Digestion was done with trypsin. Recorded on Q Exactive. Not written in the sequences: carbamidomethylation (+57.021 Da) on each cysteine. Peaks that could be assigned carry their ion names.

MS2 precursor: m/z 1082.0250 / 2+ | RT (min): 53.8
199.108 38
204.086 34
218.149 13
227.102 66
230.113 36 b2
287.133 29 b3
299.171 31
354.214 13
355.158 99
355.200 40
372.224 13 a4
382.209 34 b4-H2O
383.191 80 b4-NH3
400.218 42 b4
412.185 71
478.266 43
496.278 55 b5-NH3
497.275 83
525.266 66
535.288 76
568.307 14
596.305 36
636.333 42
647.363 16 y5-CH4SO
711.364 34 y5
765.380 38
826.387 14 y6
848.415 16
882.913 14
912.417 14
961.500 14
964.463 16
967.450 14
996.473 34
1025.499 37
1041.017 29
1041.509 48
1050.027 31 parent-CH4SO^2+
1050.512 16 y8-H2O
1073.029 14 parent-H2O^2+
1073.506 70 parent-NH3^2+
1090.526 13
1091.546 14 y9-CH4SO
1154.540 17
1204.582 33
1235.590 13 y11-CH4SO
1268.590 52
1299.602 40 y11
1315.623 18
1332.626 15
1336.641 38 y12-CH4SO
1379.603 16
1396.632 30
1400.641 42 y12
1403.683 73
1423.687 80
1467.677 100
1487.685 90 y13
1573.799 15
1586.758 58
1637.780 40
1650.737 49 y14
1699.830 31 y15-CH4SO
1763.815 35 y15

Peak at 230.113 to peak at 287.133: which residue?
The difference is 57.020, which corresponds to glycine (G), residue mass 57.021.

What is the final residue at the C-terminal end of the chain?
Lysine [K].

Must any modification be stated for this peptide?
Yes, it carries oxidation on M15.

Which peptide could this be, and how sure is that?
1. QTGILYSTGSSLEDM[+15.9949]NRFK: confident, 99%

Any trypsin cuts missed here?
Yes, 1: after R17.

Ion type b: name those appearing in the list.
b2, b3 and b4.

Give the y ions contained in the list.
y5, y6, y11, y12, y13, y14 and y15.

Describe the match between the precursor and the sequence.
With a calculated m/z of 1082.0230, the error comes to +1.9 ppm.